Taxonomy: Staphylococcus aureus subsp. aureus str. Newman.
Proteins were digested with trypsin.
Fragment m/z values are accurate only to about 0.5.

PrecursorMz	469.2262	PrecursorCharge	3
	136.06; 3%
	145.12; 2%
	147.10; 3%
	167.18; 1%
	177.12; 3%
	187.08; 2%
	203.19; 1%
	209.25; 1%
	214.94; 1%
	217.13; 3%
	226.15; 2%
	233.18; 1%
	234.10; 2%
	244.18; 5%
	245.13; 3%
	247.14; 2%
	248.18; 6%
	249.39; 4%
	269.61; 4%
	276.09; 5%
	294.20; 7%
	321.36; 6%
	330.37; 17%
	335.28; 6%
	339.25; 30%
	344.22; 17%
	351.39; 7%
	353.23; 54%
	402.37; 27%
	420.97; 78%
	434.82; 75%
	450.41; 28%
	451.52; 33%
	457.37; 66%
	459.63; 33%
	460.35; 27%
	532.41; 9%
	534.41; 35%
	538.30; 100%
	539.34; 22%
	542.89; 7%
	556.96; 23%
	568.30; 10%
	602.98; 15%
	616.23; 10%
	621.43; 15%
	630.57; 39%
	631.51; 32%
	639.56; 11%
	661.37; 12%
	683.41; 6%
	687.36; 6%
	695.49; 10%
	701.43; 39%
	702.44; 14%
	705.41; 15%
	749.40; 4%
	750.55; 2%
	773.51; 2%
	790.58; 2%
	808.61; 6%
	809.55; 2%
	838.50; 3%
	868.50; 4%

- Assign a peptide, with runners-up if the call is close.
  GSGHGTAHYPFFK
Chance of being right: 0.99

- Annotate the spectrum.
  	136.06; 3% [imm(Y)]
	145.12; 2% [?]
	147.10; 3% [y1]
	167.18; 1% [?]
	177.12; 3% [?]
	187.08; 2% [?]
	203.19; 1% [?]
	209.25; 1% [?]
	214.94; 1% [?]
	217.13; 3% [?]
	226.15; 2% [?]
	233.18; 1% [?]
	234.10; 2% [?]
	244.18; 5% [?]
	245.13; 3% [?]
	247.14; 2% [?]
	248.18; 6% [?]
	249.39; 4% [?]
	269.61; 4% [?]
	276.09; 5% [?]
	294.20; 7% [y2]
	321.36; 6% [?]
	330.37; 17% [?]
	335.28; 6% [?]
	339.25; 30% [b4]
	344.22; 17% [b8-H2O²⁺]
	351.39; 7% [y5²⁺]
	353.23; 54% [b8²⁺]
	402.37; 27% [y10³⁺]
	420.97; 78% [b12³⁺]
	434.82; 75% [b9²⁺]
	450.41; 28% [y12³⁺]
	451.52; 33% [?]
	457.37; 66% [?]
	459.63; 33% [?]
	460.35; 27% [?]
	532.41; 9% [?]
	534.41; 35% [y9²⁺]
	538.30; 100% [y4]
	539.34; 22% [y4 M+1]
	542.89; 7% [?]
	556.96; 23% [b11²⁺]
	568.30; 10% [b7]
	602.98; 15% [y10²⁺]
	616.23; 10% [?]
	621.43; 15% [b12-H2O²⁺]
	630.57; 39% [b12²⁺]
	631.51; 32% [?]
	639.56; 11% [?]
	661.37; 12% [?]
	683.41; 6% [y5-H2O]
	687.36; 6% [b8-H2O]
	695.49; 10% [?]
	701.43; 39% [y5]
	702.44; 14% [y5 M+1]
	705.41; 15% [b8]
	749.40; 4% [?]
	750.55; 2% [?]
	773.51; 2% [?]
	790.58; 2% [?]
	808.61; 6% [?]
	809.55; 2% [?]
	838.50; 3% [y6]
	868.50; 4% [b9]

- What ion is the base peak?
  The ion at m/z 538.30 is y4, corresponding to the last 4 residues (PFFK), charge 1+.

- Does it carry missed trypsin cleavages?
  Missed cleavages: none.

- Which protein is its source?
  Uncharacterized protein (NWMN_0191, A0A0H3K6H8), residues 399 to 411.

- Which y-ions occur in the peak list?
  y1, y2, y4, y5, y6, y9, y10 and y12.